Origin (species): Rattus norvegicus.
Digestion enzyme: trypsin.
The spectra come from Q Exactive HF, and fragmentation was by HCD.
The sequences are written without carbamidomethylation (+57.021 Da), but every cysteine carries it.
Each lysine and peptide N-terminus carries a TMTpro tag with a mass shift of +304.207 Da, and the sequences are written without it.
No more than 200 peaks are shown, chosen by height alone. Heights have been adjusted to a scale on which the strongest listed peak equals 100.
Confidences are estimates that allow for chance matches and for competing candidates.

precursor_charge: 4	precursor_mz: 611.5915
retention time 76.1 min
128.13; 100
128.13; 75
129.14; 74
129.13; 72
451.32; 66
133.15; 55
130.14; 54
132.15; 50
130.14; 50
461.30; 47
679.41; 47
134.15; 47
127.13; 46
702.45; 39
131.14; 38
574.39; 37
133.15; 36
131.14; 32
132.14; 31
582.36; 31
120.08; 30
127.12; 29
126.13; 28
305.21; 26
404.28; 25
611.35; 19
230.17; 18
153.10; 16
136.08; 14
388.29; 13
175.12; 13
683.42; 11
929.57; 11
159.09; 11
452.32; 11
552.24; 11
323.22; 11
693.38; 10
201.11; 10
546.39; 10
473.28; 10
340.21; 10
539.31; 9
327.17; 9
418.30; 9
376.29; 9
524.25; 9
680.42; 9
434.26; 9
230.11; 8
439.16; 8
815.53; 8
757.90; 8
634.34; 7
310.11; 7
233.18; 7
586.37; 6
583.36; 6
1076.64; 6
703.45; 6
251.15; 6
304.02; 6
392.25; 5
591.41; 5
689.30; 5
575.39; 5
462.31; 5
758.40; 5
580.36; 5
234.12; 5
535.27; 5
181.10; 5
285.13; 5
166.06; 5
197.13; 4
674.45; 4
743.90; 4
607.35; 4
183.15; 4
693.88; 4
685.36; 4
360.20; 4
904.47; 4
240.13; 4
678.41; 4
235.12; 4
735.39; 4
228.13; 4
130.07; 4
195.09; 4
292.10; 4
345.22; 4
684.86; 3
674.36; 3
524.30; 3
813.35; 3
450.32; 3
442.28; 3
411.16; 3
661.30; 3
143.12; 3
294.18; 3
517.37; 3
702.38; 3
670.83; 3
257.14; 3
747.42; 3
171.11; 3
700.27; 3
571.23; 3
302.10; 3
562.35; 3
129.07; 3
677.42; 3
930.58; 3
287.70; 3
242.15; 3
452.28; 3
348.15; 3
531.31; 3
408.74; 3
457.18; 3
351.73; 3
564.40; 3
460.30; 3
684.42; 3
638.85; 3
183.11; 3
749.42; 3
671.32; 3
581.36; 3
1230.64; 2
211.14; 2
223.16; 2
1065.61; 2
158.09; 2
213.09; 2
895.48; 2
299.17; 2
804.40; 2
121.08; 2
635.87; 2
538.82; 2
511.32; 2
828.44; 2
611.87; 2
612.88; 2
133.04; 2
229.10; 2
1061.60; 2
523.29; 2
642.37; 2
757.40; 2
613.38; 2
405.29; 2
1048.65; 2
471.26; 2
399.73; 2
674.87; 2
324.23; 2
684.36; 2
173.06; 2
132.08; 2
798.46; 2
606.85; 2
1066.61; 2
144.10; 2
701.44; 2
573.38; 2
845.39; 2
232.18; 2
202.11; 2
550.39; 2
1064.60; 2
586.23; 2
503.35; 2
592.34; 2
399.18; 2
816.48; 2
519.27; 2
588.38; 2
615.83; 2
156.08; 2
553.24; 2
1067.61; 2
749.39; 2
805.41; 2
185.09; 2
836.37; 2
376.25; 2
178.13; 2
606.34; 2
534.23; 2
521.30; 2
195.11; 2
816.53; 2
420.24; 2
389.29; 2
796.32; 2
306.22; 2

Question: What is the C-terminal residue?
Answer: That is lysine (K).

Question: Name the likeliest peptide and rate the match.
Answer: VGLQINFHGDELHPMK - 99%

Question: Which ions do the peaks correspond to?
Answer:
  128.13 reporter
  128.13 reporter
  129.14 reporter
  129.13 reporter
  451.32 y1+
  133.15 reporter
  130.14 reporter
  132.15 reporter
  130.14 reporter
  461.30 b2+
  679.41 y3+
  134.15 reporter
  127.13 reporter
  702.45 b4+
  131.14 reporter
  574.39 b3+
  133.15 reporter
  131.14 reporter
  132.14 reporter
  582.36 y2+
  120.08 imm(F)
  127.12 reporter
  126.13 reporter
  305.21 cleaved tag
  404.28 b1+
  929.57 b6+
  452.32 y1+ isotope
  693.38 b10++
  201.11 int PM-CO
  546.39 a3+
  340.21 y3++
  376.29 a1+
  680.42 y3+ isotope
  439.16 int HGDE
  815.53 b5+
  757.90 b11++
  310.11 int HGD
  583.36 y2+ isotope
  1076.64 b7+
  703.45 b4+ isotope
  251.15 int LH
  575.39 b3+ isotope
  462.31 b2+ isotope
  758.40 b11++ isotope
  285.13 int FH
  674.45 a4+
  607.35 b8++
  693.88 b10++ isotope
  685.36 b10-NH3++ isotope
  235.12 int HP
  228.13 int IN
  195.09 int HG
  684.86 b10-NH3++
  143.12 int GL-CO
  257.14 int FH-CO
  171.11 int GL
  302.10 int GDE
  930.58 b6+ isotope
  242.15 int LQ
  408.74 y4++
  457.18 int FHGD
  223.16 int LH-CO
  299.17 int GLQ
  121.08 imm(F) isotope
  635.87 b9++
  229.10 int PM
  405.29 b1+ isotope
  1048.65 a7+
  684.36 y9++
  173.06 int GD
  798.46 y4-H2O+
  202.11 int PM-CO isotope
  399.18 int NFH
  816.48 y4+
  615.83 y8++
  749.39 b11-NH3++
  816.53 b5+ isotope
  306.22 cleaved tag isotope